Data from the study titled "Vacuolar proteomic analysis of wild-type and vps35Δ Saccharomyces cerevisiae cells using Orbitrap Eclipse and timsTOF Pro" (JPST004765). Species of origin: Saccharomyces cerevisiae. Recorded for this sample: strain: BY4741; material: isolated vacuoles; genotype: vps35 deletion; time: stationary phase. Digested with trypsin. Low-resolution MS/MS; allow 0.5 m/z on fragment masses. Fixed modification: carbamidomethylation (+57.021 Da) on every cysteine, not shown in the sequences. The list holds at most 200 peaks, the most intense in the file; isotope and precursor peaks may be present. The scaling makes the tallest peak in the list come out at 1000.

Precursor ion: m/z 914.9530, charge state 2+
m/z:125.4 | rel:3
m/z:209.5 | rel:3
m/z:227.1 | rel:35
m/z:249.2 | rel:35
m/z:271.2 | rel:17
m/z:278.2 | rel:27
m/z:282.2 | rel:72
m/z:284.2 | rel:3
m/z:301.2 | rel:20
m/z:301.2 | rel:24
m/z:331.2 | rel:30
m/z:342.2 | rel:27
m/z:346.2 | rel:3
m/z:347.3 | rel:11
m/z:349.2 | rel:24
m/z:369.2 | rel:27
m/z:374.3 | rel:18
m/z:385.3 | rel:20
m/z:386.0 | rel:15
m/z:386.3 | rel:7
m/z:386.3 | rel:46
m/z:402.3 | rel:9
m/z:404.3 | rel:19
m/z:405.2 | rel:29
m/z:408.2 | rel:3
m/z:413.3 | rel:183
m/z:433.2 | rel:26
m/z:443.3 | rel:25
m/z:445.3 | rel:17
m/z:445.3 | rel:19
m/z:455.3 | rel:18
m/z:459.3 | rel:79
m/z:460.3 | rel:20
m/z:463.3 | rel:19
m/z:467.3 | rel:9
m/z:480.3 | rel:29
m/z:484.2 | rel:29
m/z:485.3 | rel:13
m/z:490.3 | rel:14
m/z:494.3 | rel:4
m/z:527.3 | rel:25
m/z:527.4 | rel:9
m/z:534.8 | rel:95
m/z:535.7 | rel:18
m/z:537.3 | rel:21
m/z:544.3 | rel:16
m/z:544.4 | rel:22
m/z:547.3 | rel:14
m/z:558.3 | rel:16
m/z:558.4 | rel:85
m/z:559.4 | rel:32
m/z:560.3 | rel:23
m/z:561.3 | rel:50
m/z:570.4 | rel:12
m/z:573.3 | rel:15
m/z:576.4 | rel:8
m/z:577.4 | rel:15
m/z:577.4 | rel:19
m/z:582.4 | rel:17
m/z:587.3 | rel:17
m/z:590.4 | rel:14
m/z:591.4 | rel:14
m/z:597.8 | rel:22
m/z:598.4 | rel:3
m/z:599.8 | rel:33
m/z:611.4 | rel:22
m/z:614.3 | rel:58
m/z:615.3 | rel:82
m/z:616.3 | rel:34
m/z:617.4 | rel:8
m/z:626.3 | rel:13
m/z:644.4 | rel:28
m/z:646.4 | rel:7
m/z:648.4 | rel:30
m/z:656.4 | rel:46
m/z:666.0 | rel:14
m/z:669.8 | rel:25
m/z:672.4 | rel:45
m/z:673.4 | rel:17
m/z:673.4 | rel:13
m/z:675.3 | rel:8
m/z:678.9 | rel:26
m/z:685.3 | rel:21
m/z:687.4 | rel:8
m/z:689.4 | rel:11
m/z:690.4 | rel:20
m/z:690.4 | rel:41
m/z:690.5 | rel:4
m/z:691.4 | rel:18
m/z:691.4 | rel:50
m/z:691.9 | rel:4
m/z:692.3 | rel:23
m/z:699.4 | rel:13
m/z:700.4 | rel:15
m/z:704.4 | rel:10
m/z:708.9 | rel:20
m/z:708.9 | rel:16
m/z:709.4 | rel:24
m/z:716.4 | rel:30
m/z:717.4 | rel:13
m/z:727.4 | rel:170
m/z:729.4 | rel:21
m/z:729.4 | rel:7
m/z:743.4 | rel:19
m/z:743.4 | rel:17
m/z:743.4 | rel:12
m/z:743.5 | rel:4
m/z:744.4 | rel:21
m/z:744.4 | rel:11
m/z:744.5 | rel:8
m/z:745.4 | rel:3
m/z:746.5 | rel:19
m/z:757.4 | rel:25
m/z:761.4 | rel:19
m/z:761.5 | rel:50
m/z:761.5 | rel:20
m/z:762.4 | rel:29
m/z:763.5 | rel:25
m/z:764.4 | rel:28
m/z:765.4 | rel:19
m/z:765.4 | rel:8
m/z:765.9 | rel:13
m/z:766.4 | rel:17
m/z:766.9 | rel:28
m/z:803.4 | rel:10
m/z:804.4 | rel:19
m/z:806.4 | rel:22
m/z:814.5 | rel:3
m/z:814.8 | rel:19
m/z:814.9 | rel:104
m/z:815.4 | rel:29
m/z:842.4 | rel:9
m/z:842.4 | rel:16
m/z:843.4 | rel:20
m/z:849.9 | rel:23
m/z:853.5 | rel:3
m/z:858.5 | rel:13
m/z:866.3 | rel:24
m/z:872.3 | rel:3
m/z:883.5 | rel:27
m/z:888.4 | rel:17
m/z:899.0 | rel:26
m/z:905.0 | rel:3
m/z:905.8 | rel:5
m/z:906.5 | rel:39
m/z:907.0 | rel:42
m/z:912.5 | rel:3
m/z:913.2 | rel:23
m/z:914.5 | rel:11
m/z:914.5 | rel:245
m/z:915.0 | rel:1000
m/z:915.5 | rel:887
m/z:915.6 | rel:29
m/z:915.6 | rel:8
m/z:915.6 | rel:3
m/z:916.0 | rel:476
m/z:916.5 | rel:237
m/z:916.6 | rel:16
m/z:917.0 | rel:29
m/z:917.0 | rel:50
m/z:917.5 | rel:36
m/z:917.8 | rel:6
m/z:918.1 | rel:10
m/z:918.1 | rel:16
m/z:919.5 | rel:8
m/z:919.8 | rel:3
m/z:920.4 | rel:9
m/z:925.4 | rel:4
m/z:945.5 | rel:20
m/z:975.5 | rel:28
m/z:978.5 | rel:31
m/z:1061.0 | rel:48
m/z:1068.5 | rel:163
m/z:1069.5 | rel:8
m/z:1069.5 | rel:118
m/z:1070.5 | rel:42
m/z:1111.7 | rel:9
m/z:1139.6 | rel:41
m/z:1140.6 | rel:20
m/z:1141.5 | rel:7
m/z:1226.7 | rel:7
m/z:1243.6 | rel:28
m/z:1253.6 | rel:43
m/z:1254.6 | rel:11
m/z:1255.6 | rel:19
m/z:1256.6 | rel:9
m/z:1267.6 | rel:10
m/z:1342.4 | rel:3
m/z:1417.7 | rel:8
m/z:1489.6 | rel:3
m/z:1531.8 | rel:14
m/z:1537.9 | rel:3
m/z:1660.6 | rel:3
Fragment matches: 282.2 (b_3-H2O), 385.3 (a_4), 413.3 (b_4), 443.3 (y_3), 534.8 (y_9++), 558.4 (b_5-H2O), 570.4 (y_10++), 576.4 (b_5), 614.3 (y_5), 672.4 (b_6-H2O), 690.4 (b_6), 708.9 (y_12++), 727.4 (y_6), 743.4 (b_7-H2O), 744.4 (b_7-NH3), 761.5 (b_7), 814.9 (y_14++), 842.4 (y_7), 858.5 (b_8), 1068.5 (y_9), 1069.5 (y_9 isotope), 1139.6 (y_10), 1140.6 (y_10 isotope), 1253.6 (y_11), 1255.6 (b_12-NH3), 1256.6 (b_12-NH3 isotope)
Candidates:
1. VTVLYNAPEDIGNHMR 99%
Theoretical neutral mass: 1827.8938 Da | Matched intensity: 19% | Source protein: Protein PBN1 (PBN1, P25580) | Residues: 7-22 | Measured neutral mass: 1827.891 Da | Stretches of unproven order: V1-T2, V3-L4, G12-N13, H14-R16